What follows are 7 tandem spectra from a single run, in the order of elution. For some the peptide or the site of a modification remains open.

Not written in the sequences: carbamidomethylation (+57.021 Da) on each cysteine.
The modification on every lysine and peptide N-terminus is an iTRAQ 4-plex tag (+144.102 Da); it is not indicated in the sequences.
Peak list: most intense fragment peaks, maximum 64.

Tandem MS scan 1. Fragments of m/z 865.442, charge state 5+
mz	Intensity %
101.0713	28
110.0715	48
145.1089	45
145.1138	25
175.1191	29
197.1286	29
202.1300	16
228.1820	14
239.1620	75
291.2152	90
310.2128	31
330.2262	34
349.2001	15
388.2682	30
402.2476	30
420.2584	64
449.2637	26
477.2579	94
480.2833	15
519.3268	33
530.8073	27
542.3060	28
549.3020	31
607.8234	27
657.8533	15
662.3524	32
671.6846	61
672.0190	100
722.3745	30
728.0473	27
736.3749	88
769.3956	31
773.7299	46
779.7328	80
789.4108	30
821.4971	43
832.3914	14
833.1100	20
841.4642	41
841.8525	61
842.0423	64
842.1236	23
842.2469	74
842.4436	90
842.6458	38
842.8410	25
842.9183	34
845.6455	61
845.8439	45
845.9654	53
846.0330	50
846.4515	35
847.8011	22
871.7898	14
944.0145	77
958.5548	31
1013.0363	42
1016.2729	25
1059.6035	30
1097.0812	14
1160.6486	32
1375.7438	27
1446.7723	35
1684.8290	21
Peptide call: GFQPSRPTAQQEPDGKPASS(ph)PVIMASQTTHKEEK with an M+2 precursor (good, 90%) or GFQPSRPTAQQEPDGKPAS(ph)SPVIMASQTTHKEEK with an M+2 precursor (speculative, 5%)
Same sequence; the site is what is uncertain.
Elemental formula: C172[13C]12H299N50[15N]4O61PS
Source protein: Coatomer subunit beta' (Copb2, O55029)
Taxon: Mus musculus
Observed mass: 4322.174 Da (M+2 peak)
Peak assignments for the first candidate: imm(Q) (101.0713); imm(H) (110.0715); intact tag (145.1089); b1 (202.1300); y1 (291.2152); internal PVI (310.2128); b2 (349.2001); y2-H2O (402.2476); y2 (420.2584); a3 (449.2637); b3 (477.2579); internal PDGK (542.3060); y3 (549.3020); b10++ (607.8234); b16+++ (671.6846); b16+++ 13C (672.0190); b12++ (736.3749); y11++ (789.4108); y4 (821.4971); y14++ (944.0145); y5 (958.5548); y6 (1059.6035); y7 (1160.6486); y9 (1375.7438); y10 (1446.7723)

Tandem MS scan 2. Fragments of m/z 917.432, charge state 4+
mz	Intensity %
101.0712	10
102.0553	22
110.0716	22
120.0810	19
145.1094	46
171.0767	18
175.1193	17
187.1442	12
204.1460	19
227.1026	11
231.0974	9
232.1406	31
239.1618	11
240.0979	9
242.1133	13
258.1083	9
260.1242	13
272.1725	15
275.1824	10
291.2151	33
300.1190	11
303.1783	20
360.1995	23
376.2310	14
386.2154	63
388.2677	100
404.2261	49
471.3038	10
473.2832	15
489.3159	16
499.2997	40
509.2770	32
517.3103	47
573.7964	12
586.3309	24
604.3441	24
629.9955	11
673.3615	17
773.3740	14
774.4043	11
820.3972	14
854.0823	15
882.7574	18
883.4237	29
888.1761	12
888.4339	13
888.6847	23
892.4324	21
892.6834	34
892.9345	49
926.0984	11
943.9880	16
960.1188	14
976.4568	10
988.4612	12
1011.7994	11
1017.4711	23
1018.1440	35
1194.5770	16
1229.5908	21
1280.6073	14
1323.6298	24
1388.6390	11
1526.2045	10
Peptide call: SATLSSTESTAS(ph)GMQDEVRAVGEEQRSEEPK with an M+2 precursor (speculative, 35%) or SATLSSTES(ph)TASGMQDEVRAVGEEQRSEEPK with an M+2 precursor (speculative, 20%) or SATLSS(ph)TESTASGMQDEVRAVGEEQRSEEPK with an M+2 precursor (speculative, 10%) or SATLSSTEST(ph)ASGMQDEVRAVGEEQRSEEPK with an M+2 precursor (speculative, 10%)
Same sequence; the site is what is uncertain.
Observed mass: 3665.699 Da (M+2 peak)
Peak assignments for the first candidate: imm(Q) (101.0712); imm(E) (102.0553); intact tag (145.1094); a1 (204.1460); internal EP (227.1026); internal TE (231.0974); b1 (232.1406); internal EQ-H2O (240.0979); internal STA-H2O (242.1133); internal EQ (258.1083); internal STA (260.1242); a2 (275.1824); y1 (291.2151); b2 (303.1783); a3 (376.2310); b3-H2O (386.2154); y2 (388.2677); b3 (404.2261); a4 (489.3159); b4-H2O (499.2997); y7++ (509.2770); b4 (517.3103); y8++ (573.7964); b5-H2O (586.3309); b5 (604.3441); b6-H2O (673.3615); y19+++ (773.3740); b7-H2O (774.4043); precursor-H3PO4++++ (892.4324); precursor-H3PO4++++ 13C (892.6834); precursor-H3PO4++++ 13C2 (892.9345); y15++ (943.9880); y21-H3PO4++ (1229.5908); y23-H3PO4++ (1323.6298)

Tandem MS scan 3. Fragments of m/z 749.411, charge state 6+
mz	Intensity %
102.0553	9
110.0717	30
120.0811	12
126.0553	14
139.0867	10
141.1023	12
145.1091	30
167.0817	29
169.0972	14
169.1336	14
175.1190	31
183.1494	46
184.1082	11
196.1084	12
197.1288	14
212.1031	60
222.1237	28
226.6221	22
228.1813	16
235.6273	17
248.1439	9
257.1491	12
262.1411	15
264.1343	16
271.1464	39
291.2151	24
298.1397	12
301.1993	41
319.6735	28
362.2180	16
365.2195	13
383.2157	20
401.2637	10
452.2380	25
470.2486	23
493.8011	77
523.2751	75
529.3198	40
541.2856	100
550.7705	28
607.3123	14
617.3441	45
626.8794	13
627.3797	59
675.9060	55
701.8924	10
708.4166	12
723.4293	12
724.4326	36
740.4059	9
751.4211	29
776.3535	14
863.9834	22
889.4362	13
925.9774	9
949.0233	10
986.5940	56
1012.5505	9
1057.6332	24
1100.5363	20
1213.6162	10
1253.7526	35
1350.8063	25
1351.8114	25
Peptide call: THSAPLPNISKADDDIIQKPAETS(ph)PPPVAPKPMTLR with an M+2 precursor (fair, 70%) or THSAPLPNISKADDDIIQKPAET(ph)SPPPVAPKPMTLR with an M+2 precursor (speculative, 10%) or THSAPLPNIS(ph)KADDDIIQKPAETSPPPVAPKPMTLR with an M+2 precursor (speculative, 10%)
Same sequence; the site is what is uncertain.
Source protein: Cordon-bleu protein-like 1 (Cobll1, Q3UMF0)
Taxon: Mus musculus
Observed mass: 4490.422 Da (M+2 peak)
Peak assignments for the first candidate: imm(E) (102.0553); imm(H) (110.0717); internal AP-CO (141.1023); intact tag (145.1091); internal AP (169.0972); internal PV-CO (169.1336); y1 (175.1190); internal PN-CO (184.1082); internal PV (197.1288); internal PN (212.1031); b3-H2O++ (226.6221); b3++ (235.6273); b4-H2O++ (262.1411); b4++ (271.1464); internal PAE (298.1397); b5++ (319.6735); internal PPVA (365.2195); b2 (383.2157); internal QK (401.2637); b3-H2O (452.2380); b3 (470.2486); y7++ (493.8011); b4-H2O (523.2751); y8++ (529.3198); b4 (541.2856); y5 (617.3441); y10++ (627.3797); y11++ (675.9060); a6 (723.4293); y12++ (724.4326); b6 (751.4211); b15++ (925.9774); y7 (986.5940); y8 (1057.6332); y10 (1253.7526); y11 (1350.8063); y11 13C (1351.8114)

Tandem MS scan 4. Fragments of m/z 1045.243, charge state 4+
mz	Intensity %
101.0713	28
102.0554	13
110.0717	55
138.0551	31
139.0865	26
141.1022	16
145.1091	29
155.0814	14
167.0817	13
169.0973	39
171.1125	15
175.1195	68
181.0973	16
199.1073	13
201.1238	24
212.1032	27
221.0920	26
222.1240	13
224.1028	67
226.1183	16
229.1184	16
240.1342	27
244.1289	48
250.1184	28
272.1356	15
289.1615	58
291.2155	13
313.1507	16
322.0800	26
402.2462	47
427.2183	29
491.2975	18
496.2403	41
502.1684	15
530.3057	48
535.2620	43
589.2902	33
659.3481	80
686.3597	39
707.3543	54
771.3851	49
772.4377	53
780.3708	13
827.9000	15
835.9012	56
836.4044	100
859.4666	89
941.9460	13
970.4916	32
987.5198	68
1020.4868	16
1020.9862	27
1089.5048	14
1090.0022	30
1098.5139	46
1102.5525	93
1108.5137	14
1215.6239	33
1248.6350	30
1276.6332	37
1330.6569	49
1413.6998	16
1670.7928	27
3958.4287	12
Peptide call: FQDDRVTNGVHQEPNTGSS(ph)PGSPTLDIDQSIEQLNR with an M+2 precursor (fair, 75%) or FQDDRVTNGVHQEPNTGS(ph)SPGSPTLDIDQSIEQLNR with an M+2 precursor (speculative, 15%)
Same sequence; the site is what is uncertain.
Source protein: Tensin-3 (Tns3, Q5SSZ5)
Taxon: Mus musculus
Observed mass: 4176.943 Da (M+2 peak)
Peak assignments for the first candidate: imm(Q) (101.0713); imm(E) (102.0554); imm(H) (110.0717); intact tag (145.1091); internal PG (155.0814); internal PT-CO (171.1125); y1 (175.1195); internal PT-H2O (181.0973); internal PT (199.1073); internal VT (201.1238); internal PN (212.1032); internal LD (229.1184); y2-NH3 (272.1356); y2 (289.1615); internal PNT (313.1507); internal S(ph)PG (322.0800); y3 (402.2462); internal PTLD (427.2183); y4 (530.3057); b3 (535.2620); b9++ (589.2902); y5 (659.3481); b11++ (707.3543); b12++ (771.3851); y6 (772.4377); b13++ (835.9012); b13++ 13C (836.4044); y7 (859.4666); y8-NH3 (970.4916); y8 (987.5198); b17++ (1020.4868); b17++ 13C (1020.9862); b19-H3PO4++ (1098.5139); y9 (1102.5525); y10 (1215.6239); b10 (1276.6332); y11 (1330.6569); b11 (1413.6998); b13 (1670.7928)

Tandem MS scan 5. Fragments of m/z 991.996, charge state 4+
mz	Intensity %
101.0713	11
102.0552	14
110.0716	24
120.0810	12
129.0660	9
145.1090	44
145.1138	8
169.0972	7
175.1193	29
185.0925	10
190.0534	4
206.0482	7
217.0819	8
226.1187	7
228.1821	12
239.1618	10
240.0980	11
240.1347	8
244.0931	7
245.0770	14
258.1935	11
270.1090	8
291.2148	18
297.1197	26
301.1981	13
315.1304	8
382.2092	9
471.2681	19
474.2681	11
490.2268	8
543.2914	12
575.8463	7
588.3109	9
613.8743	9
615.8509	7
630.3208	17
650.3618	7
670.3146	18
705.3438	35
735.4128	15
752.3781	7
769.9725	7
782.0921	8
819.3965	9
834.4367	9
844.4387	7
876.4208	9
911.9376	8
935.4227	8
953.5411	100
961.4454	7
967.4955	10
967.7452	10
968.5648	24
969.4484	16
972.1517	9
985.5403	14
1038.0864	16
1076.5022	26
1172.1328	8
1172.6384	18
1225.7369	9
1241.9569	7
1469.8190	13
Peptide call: ISENYS(ph)DKSDVENADESSSSILKPLISPAAER with an M+1 precursor (fair, 70%) or ISENYSDKS(ph)DVENADESSSSILKPLISPAAER with an M+1 precursor (speculative, 20%)
Same sequence; the site is what is uncertain.
Source protein: Electrogenic sodium bicarbonate cotransporter 1 (Slc4a4, O88343)
Taxon: Mus musculus
Observed mass: 3963.955 Da (M+1 peak)
Peak assignments for the first candidate: imm(E) (102.0552); intact tag (145.1090); y1 (175.1193); internal PAA (240.1347); b1 (258.1935); internal ENA-H2O (297.1197); internal ENA (315.1304); b3 (474.2681); y5 (543.2914); b4 (588.3109); y6 (630.3208); b10-H3PO4++ (705.3438); y13++ (769.9725); b12-H3PO4++ (819.3965); b13-H3PO4++ (876.4208); b14-H3PO4++ (911.9376); b7-H3PO4 (935.4227); y9 (953.5411); b15-H3PO4++ (969.4484); y10 (1225.7369)

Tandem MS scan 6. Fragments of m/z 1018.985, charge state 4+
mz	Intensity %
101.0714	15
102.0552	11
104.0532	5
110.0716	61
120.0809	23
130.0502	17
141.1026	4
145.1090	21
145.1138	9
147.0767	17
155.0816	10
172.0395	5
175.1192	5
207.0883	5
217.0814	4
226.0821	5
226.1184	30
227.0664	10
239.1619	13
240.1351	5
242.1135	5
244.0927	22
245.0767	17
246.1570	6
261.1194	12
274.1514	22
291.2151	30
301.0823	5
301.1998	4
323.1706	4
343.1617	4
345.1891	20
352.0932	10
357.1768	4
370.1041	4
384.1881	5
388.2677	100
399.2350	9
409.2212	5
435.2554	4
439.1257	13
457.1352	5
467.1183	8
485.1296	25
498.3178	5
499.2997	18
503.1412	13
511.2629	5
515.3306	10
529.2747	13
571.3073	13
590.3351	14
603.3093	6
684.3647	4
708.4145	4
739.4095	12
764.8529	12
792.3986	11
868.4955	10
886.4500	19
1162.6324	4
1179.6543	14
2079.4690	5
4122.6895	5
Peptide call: EAPSPLM(ox)IHS(ph)PQMPQFQSLTHQS(ph)PPQQNVQPK with an M+1 precursor (tentative, 55%) or EAPSPLM(ox)IHS(ph)PQMPQFQS(ph)LTHQSPPQQNVQPK with an M+1 precursor (speculative, 20%) or EAPSPLM(ox)IHS(ph)PQMPQFQSLT(ph)HQSPPQQNVQPK with an M+1 precursor (speculative, 15%)
Same sequence; the site is what is uncertain.
Source protein: Bromodomain-containing protein 4 (Brd4, Q9ESU6)
Taxon: Mus musculus
Observed mass: 4071.911 Da (M+1 peak)
Peak assignments for the first candidate: imm(Q) (101.0714); imm(E) (102.0552); imm(M) (104.0532); imm(H) (110.0716); imm(F) (120.0809); intact tag (145.1090); internal PQ (226.1184); a1 (246.1570); b1 (274.1514); y1 (291.2151); internal PPQ (323.1706); b2 (345.1891); y2 (388.2677); y3-H2O (498.3178); y3-NH3 (499.2997); b4-H2O (511.2629); b4 (529.2747); y9++ (590.3351); b10-H3PO4++ (603.3093); b6 (739.4095); b12++ (764.8529); b7 (886.4500); y9-NH3 (1162.6324); y9 (1179.6543)

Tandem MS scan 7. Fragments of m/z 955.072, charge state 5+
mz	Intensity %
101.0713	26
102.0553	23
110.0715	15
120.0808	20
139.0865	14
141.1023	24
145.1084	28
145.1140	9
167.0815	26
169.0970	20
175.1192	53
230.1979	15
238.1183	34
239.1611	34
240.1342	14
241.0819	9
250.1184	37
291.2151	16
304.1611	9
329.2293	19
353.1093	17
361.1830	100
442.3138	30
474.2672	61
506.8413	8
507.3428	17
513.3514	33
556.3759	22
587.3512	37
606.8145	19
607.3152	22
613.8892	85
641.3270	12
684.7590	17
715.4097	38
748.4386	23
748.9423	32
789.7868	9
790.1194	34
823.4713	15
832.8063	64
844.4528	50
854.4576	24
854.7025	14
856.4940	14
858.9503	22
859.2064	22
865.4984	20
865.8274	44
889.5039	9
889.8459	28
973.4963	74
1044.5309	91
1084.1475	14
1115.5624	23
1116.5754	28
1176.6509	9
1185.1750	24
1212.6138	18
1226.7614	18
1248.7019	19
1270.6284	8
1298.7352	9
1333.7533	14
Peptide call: IALALNKVDGPDVALKDSDQVAQS(ph)DGEES(ph)PAAEEQLLGER with an M+1 precursor (good, 90%) or IALALNKVDGPDVALKDS(ph)DQVAQSDGEES(ph)PAAEEQLLGER with an M+1 precursor (speculative, 5%)
Same sequence; the site is what is uncertain.
Elemental formula: C188[13C]9H327N52[15N]3O77P2
Source protein: Protein transport protein Sec31A (Sec31a, Q3UPL0)
Taxon: Mus musculus
Observed mass: 4770.324 Da (M+1 peak)
Peak assignments for the first candidate: imm(Q) (101.0713); imm(E) (102.0553); internal PA-CO (141.1023); intact tag (145.1084); internal PA (169.0970); y1 (175.1192); a1 (230.1979); internal PAA (240.1342); y2 (304.1611); b2 (329.2293); y3 (361.1830); b3 (442.3138); y4 (474.2672); b7++ (506.8413); b7++ 13C (507.3428); b4 (513.3514); b8++ (556.3759); y5 (587.3512); y11++ (606.8145); y11++ 13C (607.3152); b9++ (613.8892); y12-H3PO4++ (641.3270); y6 (715.4097); b12++ (748.4386); b12++ 13C (748.9423); b19+++ (790.1194); b20+++ (832.8063); y7 (844.4528); b21+++ (865.8274); b22+++ (889.5039); b22+++ 13C (889.8459); y8 (973.4963); y9 (1044.5309); y10 (1115.5624); y10 13C (1116.5754); y11 (1212.6138); b9 (1226.7614); b20++ (1248.7019); b22++ (1333.7533)

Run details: The origin of the sample is Mus musculus. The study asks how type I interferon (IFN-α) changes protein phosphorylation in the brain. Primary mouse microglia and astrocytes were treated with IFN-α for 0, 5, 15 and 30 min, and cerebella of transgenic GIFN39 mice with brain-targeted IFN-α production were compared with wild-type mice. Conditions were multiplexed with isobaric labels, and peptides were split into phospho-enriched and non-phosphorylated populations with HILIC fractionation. Experimental condition: material: primary astrocytes; extract: singly phosphorylated peptides; fraction: 2. Proteolysis was carried out with trypsin. The mass spectrometer used for acquisition was Q Exactive.